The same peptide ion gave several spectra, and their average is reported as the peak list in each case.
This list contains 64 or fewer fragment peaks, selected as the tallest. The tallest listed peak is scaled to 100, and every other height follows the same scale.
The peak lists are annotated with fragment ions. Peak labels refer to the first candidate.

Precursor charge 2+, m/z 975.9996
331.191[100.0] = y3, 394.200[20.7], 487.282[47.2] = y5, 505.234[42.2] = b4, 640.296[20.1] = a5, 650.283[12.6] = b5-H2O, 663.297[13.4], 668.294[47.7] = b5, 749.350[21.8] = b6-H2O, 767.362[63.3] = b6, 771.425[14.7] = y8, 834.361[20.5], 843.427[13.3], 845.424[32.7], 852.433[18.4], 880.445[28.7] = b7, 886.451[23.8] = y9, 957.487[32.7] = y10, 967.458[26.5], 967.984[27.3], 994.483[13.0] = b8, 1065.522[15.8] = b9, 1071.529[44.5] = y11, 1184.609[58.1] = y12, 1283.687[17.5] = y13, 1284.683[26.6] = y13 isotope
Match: FTQQYVLNADNAVGVPSK
Chance of being right: 99%
Other contenders: -
Modified residues: none
Calculated mass: 1949.9847 Da

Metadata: The sample under study is from Zea mays. Acquired with CID fragmentation.